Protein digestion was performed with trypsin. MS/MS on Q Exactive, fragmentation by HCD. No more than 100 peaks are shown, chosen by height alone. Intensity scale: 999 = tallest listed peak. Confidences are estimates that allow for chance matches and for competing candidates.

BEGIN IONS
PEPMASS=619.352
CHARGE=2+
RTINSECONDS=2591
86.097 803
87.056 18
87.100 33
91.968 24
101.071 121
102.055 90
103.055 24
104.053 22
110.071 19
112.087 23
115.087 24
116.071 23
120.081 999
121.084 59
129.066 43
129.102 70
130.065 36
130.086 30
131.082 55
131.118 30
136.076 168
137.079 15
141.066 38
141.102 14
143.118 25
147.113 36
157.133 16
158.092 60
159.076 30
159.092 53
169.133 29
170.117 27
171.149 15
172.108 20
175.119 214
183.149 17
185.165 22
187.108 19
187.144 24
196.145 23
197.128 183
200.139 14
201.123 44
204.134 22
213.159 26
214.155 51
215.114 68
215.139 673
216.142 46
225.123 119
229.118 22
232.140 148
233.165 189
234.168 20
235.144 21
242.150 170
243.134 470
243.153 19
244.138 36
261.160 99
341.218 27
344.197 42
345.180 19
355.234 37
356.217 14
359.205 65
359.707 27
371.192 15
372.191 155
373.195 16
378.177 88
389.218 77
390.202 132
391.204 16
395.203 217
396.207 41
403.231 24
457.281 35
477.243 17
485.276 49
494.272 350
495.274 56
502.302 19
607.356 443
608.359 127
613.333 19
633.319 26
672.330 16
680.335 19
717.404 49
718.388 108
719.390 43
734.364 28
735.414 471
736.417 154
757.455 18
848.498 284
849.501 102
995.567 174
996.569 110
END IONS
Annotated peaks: y1 175.12, y2 232.14, y3 395.20, y4 494.27, y5 607.36, y6 735.41, y7 848.50, y8 995.57, b2 243.13, b3 390.20, y1-NH3 158.09, y2-NH3 215.11, y3-NH3 378.18, y4-NH3 477.24, y6-NH3 718.39, b2-H2O 225.12, b3-H2O 372.19, b4-H2O 485.28, b5-H2O 613.33, a1 102.06, a2 215.14, int. IV-CO 185.17, int. IV 213.16, int. LQ-CO 214.16, int. LF-CO 233.17, int. LQ 242.15, int. LF 261.16, int. QIV 341.22, int. LQI 355.23, int. FLQ 389.22, int. LFLQ 502.30, imm. L/I 86.10, imm. Q 101.07, imm. R-NH3 112.09, imm. F 120.08, imm. Y 136.08, imm. L/I isotope 87.10, imm. F isotope 121.08, imm. Y isotope 137.08, a2 isotope 216.14, int. LF-CO isotope 234.17, int. LQ isotope 243.15, b2 isotope 244.14, b3-H2O isotope 373.20, b3 isotope 391.20, y3 isotope 396.21, y4 isotope 495.27, y5 isotope 608.36, y6-NH3 isotope 719.39, y6 isotope 736.42, y7 isotope 849.50, y8 isotope 996.57
Top hit: ELFLQIVYGR [secure]
PTMs: none
Molecular formula: C59H92N14O15
Theoretical neutral mass: 1236.6867 Da
Intensity explained: 84%
Cleavages seen: 8 of 9
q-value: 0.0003
Observed mass: 1236.689 Da
Residues the ladder does not order: E1-L2